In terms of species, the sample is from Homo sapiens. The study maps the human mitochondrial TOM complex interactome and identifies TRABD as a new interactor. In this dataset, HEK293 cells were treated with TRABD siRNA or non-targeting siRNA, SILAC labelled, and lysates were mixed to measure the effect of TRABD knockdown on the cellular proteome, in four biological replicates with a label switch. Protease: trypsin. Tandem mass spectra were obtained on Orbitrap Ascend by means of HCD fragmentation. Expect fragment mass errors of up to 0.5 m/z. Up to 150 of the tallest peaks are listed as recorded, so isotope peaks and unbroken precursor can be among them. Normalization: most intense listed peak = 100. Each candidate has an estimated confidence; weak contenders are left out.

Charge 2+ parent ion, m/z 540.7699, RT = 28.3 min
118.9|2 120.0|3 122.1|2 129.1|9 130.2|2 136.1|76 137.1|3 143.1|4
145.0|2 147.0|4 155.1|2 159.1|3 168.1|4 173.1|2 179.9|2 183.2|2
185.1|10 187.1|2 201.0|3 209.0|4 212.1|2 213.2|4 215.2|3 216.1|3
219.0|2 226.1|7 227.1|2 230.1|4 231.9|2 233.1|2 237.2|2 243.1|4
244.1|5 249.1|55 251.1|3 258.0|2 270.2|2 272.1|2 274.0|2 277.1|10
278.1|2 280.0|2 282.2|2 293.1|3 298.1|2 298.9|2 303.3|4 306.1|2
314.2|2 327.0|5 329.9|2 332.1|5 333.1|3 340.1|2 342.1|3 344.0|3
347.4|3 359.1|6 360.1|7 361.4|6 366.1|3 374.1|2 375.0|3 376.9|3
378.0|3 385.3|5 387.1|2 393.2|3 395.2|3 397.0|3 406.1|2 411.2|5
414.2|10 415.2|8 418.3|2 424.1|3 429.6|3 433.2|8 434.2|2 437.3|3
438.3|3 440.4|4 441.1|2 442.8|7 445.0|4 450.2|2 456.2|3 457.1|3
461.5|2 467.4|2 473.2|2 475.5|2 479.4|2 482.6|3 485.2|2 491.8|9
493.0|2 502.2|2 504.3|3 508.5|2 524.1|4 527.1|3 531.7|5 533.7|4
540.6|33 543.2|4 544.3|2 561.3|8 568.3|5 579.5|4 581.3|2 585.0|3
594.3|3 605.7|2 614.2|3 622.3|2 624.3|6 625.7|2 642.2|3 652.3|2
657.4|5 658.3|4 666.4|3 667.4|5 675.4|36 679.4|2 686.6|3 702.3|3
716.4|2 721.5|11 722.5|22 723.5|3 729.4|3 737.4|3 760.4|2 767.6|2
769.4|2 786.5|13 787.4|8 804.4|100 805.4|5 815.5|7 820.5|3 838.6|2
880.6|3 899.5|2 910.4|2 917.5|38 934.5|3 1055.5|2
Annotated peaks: 185.1: y1 +R(+10.01) | 332.1: y2 +F | 433.2: y3 +T | 561.3: y4 +Q | 675.4: y5 +N | 804.4: y6 +E | 917.5: y7 +L | 277.1: b2 +YL | 168.1: y1-NH3 | 314.2: y2-H2O | 657.4: y5-H2O | 899.5: y7-H2O | 502.2: b4-H2O | 249.1: a2 | 120.0: immonium F | 434.2: y3 isotope | 805.4: y6 isotope
Top hit: YLENQTFR(+10.01)
Posterior probability: 0.99
Next best: nothing close
Theoretical neutral mass: 1079.5275 Da | Organism: Homo sapiens | Precursor neutral mass: 1079.525 Da